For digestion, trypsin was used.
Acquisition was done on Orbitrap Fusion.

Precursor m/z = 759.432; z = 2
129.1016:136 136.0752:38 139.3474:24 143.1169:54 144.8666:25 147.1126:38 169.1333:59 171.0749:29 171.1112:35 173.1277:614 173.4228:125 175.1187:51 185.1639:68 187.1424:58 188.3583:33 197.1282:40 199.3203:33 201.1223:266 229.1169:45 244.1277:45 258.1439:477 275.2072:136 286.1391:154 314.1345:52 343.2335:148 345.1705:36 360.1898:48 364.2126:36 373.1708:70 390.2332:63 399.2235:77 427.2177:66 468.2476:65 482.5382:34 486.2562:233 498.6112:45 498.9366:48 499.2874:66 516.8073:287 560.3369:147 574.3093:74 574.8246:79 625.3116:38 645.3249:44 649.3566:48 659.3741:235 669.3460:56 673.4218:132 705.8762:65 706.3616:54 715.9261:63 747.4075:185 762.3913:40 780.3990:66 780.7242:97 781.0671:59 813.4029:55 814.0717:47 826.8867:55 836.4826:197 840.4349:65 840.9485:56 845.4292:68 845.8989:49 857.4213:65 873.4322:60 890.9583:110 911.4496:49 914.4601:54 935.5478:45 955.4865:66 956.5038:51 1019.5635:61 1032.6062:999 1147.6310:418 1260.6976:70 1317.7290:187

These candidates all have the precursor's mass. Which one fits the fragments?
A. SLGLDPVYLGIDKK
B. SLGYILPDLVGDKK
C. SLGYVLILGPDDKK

SLGLDPVYLGIDKK, listed as A.

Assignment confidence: 99%
Peak labels: y1-H2O at 129.1016, immonium Y at 136.0752, int(LG-CO) at 143.1169, y1 at 147.1126, int(PV-CO) at 169.1333, int(LG) at 171.1112, a2 at 173.1277, int(PV) at 197.1282, b2 at 201.1223, int(LD) at 229.1169, int(DK) at 244.1277, b3 at 258.1439, y2 at 275.2072, int(GLD) at 286.1391, int(PVY) at 360.1898, y3 at 390.2332, int(LGLD) at 399.2235, b5-H2O at 468.2476, b5 at 486.2562, y9++ at 516.8073, y5 at 560.3369, y12++ at 659.3741, y6 at 673.4218, y7 at 836.4826, b8 at 845.4292, y8 at 935.5478, y9 at 1032.6062, y10 at 1147.6310, y11 at 1260.6976, y12 at 1317.7290